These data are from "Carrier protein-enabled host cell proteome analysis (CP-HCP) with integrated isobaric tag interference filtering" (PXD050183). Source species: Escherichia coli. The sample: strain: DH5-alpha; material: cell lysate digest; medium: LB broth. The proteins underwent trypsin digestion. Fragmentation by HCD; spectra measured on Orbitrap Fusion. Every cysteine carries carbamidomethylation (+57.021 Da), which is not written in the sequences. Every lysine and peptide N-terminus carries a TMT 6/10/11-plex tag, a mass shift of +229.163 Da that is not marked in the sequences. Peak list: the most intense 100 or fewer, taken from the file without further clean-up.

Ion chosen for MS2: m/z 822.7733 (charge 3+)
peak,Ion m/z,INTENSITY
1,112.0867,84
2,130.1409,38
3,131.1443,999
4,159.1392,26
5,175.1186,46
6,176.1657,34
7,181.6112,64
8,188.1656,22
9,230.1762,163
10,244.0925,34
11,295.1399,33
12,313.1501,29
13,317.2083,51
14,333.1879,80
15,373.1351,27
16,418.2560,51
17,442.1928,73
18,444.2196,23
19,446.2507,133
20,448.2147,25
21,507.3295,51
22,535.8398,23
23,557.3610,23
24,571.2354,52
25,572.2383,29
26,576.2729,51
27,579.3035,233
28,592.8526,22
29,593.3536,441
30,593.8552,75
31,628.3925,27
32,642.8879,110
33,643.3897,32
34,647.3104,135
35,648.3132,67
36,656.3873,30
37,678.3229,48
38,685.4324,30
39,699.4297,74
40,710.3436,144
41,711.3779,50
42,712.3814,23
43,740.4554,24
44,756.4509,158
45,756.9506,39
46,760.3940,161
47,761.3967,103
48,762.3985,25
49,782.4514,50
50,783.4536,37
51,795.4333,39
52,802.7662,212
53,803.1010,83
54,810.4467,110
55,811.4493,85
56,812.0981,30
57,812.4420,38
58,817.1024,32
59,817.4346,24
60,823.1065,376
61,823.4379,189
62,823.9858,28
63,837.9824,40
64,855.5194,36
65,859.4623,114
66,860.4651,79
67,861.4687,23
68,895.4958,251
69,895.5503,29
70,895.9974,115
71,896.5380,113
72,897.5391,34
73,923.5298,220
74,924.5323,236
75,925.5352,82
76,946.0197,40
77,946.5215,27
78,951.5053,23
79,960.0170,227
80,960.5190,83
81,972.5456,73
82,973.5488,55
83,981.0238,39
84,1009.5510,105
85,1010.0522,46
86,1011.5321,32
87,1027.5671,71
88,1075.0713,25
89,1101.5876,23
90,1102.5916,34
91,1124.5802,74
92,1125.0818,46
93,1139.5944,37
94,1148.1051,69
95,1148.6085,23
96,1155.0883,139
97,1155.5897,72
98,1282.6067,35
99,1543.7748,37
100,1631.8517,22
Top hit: SEPIKGDLLNYDEVMER
Confidence: fairly confident, 95%
Mods: only the fixed ones
Elemental formula: C102[13C]8H178N24[15N]2O35S
Precursor error: +4.2 ppm
Backbone bonds with an ion: 7 of 16
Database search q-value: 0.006
Source protein: Formate acetyltransferase (pflB, A0A9Q6ZEF8)
Protein positions: 463-479
Species: Escherichia coli
Order not fixed by the main ion series: P3-I4, L8-E16
Fragment annotation: 112.0867 is R-NH3 immonium, 130.1409 is reporter ion, 131.1443 is reporter ion, 175.1186 is y_1, 317.2083 is b_1, 418.2560 is a_2, 446.2507 is b_2, 507.3295 is b_5^2, 535.8398 is b_6^2, 593.3536 is b_7^2, 593.8552 is b_7^2 13C, 628.3925 is a_4, 656.3873 is b_4, 817.1024 is precursor-NH3^3, 817.4346 is precursor-NH3^3 13C